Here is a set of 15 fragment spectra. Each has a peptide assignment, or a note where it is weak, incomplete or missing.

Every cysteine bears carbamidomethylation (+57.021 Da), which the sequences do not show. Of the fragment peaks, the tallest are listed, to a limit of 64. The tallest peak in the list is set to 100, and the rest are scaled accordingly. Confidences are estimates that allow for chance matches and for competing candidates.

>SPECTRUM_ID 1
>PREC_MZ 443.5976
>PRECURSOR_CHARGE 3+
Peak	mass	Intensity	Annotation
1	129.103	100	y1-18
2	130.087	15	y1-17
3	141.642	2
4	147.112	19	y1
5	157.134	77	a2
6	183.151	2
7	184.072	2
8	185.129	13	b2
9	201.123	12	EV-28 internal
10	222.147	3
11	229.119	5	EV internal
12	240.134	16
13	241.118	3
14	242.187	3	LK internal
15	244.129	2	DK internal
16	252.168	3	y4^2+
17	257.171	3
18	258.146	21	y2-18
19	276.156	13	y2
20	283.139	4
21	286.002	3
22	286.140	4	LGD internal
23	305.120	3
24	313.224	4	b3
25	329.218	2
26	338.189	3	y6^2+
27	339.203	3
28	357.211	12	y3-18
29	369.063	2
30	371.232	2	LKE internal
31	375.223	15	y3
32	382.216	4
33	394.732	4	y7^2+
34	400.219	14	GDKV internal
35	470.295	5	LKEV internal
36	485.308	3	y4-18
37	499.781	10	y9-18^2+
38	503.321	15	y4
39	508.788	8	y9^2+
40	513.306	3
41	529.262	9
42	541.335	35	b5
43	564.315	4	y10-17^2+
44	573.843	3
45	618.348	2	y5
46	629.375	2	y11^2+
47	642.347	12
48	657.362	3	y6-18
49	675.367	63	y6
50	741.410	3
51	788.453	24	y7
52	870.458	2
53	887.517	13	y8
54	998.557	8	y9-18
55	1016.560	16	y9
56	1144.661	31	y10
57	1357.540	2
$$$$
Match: ALKEVLGDKVEK (99%)
Modifications: none; Precursor error: -0.1 ppm

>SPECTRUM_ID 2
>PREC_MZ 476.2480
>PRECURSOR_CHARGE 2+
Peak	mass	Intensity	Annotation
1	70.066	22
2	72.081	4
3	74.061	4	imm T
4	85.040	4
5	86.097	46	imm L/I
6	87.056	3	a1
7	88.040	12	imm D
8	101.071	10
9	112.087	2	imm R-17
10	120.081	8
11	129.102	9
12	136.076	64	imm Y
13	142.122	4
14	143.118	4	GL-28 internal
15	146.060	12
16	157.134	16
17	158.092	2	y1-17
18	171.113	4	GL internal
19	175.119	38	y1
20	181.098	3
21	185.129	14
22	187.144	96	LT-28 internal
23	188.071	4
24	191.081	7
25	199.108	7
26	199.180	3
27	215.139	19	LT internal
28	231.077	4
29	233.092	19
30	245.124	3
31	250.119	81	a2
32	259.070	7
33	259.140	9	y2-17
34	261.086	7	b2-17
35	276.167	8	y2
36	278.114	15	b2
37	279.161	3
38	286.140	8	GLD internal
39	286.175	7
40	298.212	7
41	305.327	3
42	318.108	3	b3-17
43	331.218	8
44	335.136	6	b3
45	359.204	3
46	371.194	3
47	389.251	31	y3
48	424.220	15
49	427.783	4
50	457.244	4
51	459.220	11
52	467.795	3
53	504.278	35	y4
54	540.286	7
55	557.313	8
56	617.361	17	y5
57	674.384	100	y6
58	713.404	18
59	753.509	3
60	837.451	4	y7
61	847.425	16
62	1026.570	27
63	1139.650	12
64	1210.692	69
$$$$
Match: NYGLDLTR (99%)
Modifications: none; Precursor error: -0.7 ppm

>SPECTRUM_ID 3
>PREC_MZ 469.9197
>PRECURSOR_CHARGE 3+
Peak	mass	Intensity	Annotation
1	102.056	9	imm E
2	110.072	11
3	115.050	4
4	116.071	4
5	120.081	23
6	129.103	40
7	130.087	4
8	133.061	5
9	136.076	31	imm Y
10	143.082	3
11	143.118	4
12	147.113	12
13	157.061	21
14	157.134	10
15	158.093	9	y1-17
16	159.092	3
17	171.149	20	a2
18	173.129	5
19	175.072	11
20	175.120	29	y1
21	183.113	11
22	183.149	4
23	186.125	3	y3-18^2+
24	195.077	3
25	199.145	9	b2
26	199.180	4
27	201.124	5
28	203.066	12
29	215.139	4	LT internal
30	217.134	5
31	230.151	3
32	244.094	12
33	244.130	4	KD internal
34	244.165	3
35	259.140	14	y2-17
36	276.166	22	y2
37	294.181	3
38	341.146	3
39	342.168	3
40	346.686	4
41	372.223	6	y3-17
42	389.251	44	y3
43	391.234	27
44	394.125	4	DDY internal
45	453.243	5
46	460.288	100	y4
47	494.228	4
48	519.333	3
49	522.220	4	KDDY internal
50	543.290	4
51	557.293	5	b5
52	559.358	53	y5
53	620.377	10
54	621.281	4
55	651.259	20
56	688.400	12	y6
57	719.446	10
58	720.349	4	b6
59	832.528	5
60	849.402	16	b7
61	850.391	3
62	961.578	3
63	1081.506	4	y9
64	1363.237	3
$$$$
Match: VVKDDYEVALTR (99%)
Modifications: none; Precursor error: -2.3 ppm

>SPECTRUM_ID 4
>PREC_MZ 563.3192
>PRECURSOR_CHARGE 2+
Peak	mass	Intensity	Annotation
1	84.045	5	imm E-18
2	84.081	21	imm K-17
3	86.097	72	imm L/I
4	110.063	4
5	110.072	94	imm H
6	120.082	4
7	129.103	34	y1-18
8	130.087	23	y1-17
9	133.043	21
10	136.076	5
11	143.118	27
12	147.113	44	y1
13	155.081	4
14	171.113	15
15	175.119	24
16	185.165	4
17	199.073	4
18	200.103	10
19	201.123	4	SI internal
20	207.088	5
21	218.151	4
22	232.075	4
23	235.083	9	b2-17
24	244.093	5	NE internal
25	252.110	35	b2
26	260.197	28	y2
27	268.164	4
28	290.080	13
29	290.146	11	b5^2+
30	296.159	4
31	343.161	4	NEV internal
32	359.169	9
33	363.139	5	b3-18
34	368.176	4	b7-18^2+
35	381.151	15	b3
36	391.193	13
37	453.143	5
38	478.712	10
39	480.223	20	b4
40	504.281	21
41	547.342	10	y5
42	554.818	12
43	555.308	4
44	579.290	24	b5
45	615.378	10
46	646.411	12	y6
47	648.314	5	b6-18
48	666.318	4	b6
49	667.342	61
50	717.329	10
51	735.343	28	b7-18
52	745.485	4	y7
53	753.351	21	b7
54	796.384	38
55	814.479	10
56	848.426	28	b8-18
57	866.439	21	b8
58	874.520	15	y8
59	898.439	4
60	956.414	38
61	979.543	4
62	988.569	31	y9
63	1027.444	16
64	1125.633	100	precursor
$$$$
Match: HNEVVSSIIK (99%)
Modifications: none; Precursor error: +4.3 ppm

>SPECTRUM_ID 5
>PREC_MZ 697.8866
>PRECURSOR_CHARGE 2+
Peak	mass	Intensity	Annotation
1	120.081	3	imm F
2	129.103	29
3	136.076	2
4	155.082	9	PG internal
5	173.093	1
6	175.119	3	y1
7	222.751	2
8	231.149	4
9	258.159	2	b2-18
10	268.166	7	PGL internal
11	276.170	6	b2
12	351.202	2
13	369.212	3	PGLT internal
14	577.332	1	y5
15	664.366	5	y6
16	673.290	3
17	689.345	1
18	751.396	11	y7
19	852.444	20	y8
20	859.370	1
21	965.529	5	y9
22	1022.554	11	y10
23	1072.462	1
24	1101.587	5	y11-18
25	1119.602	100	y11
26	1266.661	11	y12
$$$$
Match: KFPGLTSSTTLSR (99%)
Modifications: none; Precursor error: +1.5 ppm

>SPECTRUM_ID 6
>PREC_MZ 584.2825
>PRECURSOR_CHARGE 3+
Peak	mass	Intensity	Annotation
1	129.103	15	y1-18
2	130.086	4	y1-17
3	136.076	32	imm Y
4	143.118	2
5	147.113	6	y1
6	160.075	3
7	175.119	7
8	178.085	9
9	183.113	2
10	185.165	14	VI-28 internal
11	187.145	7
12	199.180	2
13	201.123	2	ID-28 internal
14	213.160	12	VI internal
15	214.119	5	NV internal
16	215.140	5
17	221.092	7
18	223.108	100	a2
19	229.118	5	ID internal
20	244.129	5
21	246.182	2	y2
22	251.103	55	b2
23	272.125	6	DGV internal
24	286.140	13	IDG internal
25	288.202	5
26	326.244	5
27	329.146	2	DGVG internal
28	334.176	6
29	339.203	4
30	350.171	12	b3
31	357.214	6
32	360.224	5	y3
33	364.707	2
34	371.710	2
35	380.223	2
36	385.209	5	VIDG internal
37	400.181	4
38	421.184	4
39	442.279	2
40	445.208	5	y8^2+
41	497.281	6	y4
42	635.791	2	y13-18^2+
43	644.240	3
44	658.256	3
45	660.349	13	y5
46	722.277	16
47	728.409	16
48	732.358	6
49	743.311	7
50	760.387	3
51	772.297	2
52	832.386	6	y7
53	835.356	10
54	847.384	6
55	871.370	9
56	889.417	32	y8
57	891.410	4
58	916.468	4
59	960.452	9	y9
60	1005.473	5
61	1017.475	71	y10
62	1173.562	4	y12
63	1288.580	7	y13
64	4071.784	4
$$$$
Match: SYVIDGVGAGGDYHNVK (99%)
Modifications: none; Precursor error: -3.7 ppm

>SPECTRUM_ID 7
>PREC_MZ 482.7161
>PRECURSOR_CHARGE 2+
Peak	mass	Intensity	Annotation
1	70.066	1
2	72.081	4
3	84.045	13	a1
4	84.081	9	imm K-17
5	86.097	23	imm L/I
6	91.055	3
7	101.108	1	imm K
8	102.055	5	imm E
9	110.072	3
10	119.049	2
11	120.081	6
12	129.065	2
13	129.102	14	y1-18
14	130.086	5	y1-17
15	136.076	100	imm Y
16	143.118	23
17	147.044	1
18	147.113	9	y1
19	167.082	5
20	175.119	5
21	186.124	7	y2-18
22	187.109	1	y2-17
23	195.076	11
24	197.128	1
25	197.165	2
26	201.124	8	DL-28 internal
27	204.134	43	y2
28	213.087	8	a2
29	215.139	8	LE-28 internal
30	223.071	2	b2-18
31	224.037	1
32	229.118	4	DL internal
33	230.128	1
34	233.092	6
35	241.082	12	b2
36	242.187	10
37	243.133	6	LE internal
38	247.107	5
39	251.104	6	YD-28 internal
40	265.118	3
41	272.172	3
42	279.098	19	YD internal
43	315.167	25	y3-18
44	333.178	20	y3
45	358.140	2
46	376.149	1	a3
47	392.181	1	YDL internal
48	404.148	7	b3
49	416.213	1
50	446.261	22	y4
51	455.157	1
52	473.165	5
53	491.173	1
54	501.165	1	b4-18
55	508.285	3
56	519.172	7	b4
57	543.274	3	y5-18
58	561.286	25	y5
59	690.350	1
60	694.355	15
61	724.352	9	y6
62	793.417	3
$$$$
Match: (-17.03)-QEYDLEGK (99%)
Modifications: cyclisation to pyroglutamate on the N-terminus; Precursor error: -0.9 ppm

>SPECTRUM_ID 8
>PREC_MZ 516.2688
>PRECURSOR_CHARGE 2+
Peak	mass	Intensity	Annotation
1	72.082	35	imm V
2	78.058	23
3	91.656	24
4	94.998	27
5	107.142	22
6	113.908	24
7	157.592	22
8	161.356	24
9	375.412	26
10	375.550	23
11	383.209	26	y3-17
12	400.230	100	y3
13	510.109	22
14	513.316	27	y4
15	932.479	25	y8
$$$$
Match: VGNM(+15.99)TLPQR (90%)
Modifications: oxidation on M4; Precursor error: +0.1 ppm

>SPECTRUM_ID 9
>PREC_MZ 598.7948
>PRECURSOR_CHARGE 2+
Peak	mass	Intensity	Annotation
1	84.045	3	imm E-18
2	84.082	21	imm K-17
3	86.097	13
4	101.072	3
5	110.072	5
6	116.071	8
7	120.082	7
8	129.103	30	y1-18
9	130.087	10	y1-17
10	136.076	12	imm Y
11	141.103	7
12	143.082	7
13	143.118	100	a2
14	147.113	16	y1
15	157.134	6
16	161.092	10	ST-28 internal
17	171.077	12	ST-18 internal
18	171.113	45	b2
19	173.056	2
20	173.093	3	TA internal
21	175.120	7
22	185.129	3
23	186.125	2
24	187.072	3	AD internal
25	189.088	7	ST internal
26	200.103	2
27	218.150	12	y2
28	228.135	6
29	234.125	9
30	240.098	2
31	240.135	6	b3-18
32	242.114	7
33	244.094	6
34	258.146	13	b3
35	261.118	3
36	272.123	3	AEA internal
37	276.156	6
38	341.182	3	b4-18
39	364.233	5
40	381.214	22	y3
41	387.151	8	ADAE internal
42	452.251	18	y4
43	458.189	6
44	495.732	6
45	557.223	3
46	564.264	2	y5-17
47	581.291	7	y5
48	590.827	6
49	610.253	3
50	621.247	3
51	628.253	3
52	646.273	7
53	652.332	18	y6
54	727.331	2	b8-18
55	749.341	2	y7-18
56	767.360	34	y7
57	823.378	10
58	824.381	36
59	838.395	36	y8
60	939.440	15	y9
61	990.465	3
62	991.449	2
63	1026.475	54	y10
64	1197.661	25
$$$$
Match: AVSTADAEAYAK (99%)
Modifications: none; Precursor error: +2.5 ppm

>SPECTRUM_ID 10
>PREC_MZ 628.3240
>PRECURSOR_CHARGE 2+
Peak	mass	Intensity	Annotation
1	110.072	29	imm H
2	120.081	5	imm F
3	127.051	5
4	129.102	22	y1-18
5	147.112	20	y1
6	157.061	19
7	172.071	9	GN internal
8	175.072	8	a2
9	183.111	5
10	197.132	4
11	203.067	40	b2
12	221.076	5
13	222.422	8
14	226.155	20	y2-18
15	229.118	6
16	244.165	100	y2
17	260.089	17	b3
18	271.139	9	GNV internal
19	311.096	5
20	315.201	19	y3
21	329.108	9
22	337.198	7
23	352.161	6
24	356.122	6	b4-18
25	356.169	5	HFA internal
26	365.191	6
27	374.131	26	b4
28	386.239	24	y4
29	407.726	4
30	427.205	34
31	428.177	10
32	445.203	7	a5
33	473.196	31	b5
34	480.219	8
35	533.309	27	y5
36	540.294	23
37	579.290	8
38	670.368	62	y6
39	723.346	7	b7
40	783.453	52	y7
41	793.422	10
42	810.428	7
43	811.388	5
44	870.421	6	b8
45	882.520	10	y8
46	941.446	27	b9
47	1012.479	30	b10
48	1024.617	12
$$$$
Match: SDGNVIHFAAPK (99%)
Modifications: none; Precursor error: -1.8 ppm

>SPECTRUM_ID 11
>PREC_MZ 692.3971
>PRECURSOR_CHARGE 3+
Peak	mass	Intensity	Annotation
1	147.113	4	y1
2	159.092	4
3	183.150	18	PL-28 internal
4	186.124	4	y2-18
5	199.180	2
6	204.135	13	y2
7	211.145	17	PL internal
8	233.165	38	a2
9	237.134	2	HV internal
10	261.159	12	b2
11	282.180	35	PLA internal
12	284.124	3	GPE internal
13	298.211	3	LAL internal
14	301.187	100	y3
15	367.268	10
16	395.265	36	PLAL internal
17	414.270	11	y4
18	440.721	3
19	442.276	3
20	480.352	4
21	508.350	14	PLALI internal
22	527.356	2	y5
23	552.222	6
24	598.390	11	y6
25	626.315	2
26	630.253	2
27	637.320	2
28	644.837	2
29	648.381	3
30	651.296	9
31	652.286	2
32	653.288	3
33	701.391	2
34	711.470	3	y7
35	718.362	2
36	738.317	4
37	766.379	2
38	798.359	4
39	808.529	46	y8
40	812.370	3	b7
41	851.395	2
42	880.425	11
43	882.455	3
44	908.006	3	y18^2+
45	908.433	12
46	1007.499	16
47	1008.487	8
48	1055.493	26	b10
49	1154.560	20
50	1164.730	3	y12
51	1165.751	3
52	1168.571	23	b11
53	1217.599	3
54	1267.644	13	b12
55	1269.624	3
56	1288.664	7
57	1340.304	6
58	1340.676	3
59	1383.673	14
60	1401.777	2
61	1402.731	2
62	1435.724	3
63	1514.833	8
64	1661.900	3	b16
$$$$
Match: IFGPEMHVSGIVPLALIPGK (99%)
Modifications: none; Precursor error: +2.2 ppm

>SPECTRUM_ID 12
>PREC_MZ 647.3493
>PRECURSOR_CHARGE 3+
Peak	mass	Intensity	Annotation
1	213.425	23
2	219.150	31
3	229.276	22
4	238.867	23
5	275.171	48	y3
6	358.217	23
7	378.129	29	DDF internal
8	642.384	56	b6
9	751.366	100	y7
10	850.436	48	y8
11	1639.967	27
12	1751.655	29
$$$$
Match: KITVEAITSFVDDFVAGK (60%)

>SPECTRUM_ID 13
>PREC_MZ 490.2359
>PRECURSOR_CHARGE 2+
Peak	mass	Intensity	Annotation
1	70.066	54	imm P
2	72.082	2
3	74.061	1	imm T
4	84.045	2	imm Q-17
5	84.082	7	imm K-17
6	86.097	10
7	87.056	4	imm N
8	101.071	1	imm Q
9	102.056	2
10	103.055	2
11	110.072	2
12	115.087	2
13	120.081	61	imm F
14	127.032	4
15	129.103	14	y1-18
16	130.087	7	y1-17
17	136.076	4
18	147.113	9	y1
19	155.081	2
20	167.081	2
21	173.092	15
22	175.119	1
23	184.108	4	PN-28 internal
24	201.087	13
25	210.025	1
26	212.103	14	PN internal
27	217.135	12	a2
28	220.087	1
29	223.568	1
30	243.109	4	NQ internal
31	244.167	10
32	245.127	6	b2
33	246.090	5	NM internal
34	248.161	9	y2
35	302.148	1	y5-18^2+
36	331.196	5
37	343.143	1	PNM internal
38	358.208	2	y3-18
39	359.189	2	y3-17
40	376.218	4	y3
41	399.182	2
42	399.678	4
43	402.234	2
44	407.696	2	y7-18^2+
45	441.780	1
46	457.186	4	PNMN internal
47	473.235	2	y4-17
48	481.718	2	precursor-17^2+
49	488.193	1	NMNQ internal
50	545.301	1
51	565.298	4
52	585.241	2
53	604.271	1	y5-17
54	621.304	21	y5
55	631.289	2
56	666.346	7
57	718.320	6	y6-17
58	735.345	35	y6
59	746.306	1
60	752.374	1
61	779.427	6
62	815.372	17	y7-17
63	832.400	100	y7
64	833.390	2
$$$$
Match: FPNMNQTK (99%)
Modifications: none; Precursor error: -2.1 ppm

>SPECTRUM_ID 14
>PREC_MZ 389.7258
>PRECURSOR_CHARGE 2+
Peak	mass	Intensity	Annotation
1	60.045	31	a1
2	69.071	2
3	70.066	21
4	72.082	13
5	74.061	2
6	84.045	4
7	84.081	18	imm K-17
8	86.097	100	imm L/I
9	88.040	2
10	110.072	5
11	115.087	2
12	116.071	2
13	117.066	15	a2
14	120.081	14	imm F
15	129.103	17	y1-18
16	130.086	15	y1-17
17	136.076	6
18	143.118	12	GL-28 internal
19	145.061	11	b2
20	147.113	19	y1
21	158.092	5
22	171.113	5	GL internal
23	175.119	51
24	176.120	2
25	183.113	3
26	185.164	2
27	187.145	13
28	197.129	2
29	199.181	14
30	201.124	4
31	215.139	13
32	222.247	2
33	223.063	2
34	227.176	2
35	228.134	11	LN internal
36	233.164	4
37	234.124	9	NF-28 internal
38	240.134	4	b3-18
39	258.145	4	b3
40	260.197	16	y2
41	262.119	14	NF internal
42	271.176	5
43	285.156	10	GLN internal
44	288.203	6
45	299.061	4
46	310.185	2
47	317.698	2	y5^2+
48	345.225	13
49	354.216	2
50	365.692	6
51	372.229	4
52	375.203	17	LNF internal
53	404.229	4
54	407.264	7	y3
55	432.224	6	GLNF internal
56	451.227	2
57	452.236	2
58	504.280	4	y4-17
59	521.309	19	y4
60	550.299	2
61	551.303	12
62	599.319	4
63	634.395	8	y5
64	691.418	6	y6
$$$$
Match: SGLNFIK (99%)
Modifications: none; Precursor error: -1.9 ppm

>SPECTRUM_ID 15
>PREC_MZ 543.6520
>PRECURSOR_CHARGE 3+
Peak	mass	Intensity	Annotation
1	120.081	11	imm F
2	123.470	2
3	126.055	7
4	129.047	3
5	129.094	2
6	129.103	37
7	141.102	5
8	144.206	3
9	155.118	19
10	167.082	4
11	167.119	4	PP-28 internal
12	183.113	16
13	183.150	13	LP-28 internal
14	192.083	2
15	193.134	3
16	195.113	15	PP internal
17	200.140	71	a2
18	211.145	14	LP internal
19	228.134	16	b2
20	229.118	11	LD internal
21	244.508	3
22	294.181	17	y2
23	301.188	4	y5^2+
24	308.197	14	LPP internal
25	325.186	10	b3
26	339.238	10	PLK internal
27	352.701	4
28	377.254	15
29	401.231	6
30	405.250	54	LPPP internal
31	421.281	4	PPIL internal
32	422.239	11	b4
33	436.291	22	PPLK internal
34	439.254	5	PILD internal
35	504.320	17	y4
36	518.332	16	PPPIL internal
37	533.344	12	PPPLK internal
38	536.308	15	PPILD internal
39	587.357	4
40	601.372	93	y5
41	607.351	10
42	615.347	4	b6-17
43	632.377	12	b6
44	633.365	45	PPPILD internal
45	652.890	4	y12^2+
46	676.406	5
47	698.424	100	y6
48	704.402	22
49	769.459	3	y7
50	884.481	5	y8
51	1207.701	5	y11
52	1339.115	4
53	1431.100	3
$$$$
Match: NLPPPILDAPPPLKF (99%)
Modifications: none; Precursor error: +0.2 ppm

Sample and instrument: Sampled organism(s): Verticillium dahliae JR2. Digestion: trypsin. Instrument: Q Exactive HF. These are deconvoluted peaks, so an ion of higher charge, the precursor included, can appear at its 1+ m/z.